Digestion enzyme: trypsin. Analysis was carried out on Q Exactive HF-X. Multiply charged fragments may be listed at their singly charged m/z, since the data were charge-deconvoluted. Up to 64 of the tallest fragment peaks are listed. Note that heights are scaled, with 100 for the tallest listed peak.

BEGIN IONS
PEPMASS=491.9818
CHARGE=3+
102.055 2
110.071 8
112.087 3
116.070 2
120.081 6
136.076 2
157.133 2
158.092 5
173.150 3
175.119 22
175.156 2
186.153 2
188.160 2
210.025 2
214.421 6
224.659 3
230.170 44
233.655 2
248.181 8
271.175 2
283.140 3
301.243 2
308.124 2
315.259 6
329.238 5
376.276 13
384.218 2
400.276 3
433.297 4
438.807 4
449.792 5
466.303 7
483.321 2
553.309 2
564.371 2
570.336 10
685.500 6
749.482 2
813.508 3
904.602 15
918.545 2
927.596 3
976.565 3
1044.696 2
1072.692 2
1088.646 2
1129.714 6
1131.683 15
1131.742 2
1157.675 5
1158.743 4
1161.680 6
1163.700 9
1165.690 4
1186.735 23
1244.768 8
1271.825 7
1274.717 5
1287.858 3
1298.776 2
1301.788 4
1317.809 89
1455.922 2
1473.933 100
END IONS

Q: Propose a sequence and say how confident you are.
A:
#1 [+229.1629]-IGFK[+229.1629]PAGGIR | almost certain, 99%

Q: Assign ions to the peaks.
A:
ion	m/z
imm R-NH3	112.087
imm F	120.081
y1-NH3	158.092
y1	175.119
whole tag	230.170
y2-NH3	271.175
internal-PAGG	283.140
a1	315.259
b2	400.276
y6-NH3	553.309
y6	570.336
b4	904.602
y7	927.596
a6	1044.696
b6	1072.692
b7	1129.714
y9	1131.683
a8	1158.743
b8	1186.735
prec	1473.933

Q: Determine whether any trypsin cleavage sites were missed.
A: No missed sites.

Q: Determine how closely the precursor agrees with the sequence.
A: The expected m/z is 491.9817, making the error +0.2 ppm.